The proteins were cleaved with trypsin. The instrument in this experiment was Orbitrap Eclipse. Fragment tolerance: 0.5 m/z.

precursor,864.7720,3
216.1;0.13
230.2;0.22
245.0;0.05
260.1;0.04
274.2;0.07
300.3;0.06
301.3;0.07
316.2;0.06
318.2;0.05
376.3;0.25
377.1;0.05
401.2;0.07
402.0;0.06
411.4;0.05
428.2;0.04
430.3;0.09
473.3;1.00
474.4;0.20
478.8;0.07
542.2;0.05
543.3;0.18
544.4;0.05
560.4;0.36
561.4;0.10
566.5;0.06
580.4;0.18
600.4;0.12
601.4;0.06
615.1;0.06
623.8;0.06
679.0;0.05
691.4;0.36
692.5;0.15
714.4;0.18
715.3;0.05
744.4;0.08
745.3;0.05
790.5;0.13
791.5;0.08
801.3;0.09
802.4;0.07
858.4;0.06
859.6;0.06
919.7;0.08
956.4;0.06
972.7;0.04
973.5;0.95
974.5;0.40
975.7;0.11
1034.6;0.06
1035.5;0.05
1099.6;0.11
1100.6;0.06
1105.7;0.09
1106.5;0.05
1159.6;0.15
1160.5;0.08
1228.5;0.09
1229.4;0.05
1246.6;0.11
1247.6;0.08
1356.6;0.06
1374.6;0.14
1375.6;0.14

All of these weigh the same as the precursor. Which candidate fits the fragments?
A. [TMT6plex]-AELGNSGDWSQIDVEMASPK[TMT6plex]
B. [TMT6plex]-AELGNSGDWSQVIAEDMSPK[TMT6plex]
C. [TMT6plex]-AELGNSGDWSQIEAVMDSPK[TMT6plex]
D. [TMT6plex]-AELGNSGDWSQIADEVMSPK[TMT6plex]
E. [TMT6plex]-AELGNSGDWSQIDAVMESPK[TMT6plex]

D. b and y ions matched in the spectrum: 16 for A, 15 for B, 15 for C, 19 for D and 16 for E.

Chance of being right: 99%
Identified fragments: 473.3 y2, 973.5 b8, 974.5 b8+i, 560.4 y3, 691.4 y4, 376.3 y1, 474.4 y2+i, 714.4 b5, 543.3 b3, 580.4 b9²⁺, 692.5 y4+i, 1159.6 b9, 1374.6 b11, 1375.6 b11+i, 790.5 y5, 600.4 b4, 1246.6 b10, 561.4 y3+i, 1105.7 y8, 430.3 b2, 1228.5 b10-H2O, 801.3 b6 or y12-H2O²⁺, 1247.6 b10+i, 1160.5 b9+i, 791.5 y5+i, 744.4 b12²⁺, 301.3 b1, 1034.6 y7, 858.4 b7, 1356.6 b11-H2O, 956.4 b8-NH3, 601.4 b4+i, 623.8 b10²⁺, 377.1 y1+i, 715.3 b5+i, 544.4 b3+i, 1229.4 b10-H2O+i, 1106.5 y8+i, 1035.5 y7+i